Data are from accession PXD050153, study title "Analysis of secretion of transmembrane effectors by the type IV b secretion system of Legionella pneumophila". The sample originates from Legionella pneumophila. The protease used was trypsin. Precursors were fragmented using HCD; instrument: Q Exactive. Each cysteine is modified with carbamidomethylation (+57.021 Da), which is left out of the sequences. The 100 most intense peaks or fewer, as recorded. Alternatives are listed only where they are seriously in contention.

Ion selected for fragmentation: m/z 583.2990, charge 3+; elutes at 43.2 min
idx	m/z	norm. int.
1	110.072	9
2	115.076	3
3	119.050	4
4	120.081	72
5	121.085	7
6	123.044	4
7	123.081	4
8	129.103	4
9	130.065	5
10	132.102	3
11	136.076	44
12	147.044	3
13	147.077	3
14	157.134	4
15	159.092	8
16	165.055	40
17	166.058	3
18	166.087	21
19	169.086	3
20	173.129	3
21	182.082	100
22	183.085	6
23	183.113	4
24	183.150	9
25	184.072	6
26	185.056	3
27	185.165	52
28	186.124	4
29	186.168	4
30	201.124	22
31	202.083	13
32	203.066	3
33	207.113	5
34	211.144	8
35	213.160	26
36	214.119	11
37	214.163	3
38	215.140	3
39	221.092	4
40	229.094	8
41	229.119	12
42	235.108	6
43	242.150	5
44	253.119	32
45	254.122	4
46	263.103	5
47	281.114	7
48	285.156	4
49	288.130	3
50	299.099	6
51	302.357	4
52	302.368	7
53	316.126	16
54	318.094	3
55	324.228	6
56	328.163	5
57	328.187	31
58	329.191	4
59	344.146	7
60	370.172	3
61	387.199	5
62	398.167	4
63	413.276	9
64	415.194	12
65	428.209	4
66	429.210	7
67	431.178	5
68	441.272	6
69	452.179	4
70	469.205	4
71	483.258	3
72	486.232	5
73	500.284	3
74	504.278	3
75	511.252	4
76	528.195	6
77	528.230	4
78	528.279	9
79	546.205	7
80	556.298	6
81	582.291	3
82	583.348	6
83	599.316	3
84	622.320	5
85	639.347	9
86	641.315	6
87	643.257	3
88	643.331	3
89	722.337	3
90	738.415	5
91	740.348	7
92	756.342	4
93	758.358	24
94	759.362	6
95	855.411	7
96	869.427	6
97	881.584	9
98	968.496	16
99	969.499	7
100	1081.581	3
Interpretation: LVDIDSDPIISNNVAY
Estimated confidence: 99%
Molecular formula: C77H122N18O28; Calculated mass: 1746.8676 Da; Explained intensity: 50%; Backbone bonds with an ion: 11 of 15; From protein: Outer membrane protein assembly factor BamB (bamB, Q5X521); Residues: 236-251; Measured neutral mass: 1746.875 Da; Cleavage: one end was not made by the enzyme
Peaks accounted for: imm. Y at 136.076; y1 at 182.082; y1 isotope at 183.085; a2 at 185.165; a2 isotope at 186.168; b2 at 213.160; b2 isotope at 214.163; y2-H2O at 235.108; y2 at 253.119; y2 isotope at 254.122; internal-NVA at 285.156; internal-SNN at 316.126; internal-DSD at 318.094; internal-PII at 324.228; internal-NNV at 328.163; b3 at 328.187; b3 isotope at 329.191; internal-DID at 344.146; a4 at 413.276; internal-SNNV at 415.194; internal-ISNN at 429.210; internal-DIDS at 431.178; b4 at 441.272; b5 at 556.298; internal-PIISNN at 639.347; b6 at 643.331; b7-H2O at 740.348; b7 at 758.358; b7 isotope at 759.362; b8 at 855.411; b9 at 968.496; b9 isotope at 969.499; b10 at 1081.581